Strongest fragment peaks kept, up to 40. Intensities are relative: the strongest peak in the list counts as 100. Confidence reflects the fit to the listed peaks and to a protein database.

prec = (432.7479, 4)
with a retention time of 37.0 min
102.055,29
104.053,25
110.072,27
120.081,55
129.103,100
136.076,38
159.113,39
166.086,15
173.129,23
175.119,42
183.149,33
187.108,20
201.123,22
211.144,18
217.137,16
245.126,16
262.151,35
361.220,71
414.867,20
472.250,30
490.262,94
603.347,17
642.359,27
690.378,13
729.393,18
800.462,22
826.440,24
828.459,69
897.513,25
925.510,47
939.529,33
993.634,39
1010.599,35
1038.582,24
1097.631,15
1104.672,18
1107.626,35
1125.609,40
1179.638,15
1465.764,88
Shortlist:
1. SVKEREVPISLEVSR: 99%
Modified residues: none; Elemental formula: C74H130N22O25; Calculated monoisotopic mass: 1726.9577 Da; Precursor error: +2.7 ppm; Share of listed intensity explained: 52%; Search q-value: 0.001; Protein: Synemin (Synm, Q70IV5); Location: 572-586; Measured neutral mass: 1726.962 Da; Order not shown by the fragments: S1-V2, K3-E6
Matched peaks:
y1 175.119
y2 262.151
y3 361.220
y4 490.262
y5 603.347
y6 690.378
b2 187.108
b6 729.393
b7 828.459
b8 925.510
y2-17 245.126
y4-18 472.250
b10-18 1107.626
a2 159.113
a7 800.462
a8 897.513
int IS-28 173.129
int PI-28 183.149
int IS 201.123
int PI 211.144
imm. E 102.055

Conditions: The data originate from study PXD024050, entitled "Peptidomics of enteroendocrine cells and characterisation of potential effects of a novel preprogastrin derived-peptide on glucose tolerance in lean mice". The sample comes from Mus musculus. The peptides were analyzed without enzymatic digestion. Mass spectrometer used: Q Exactive.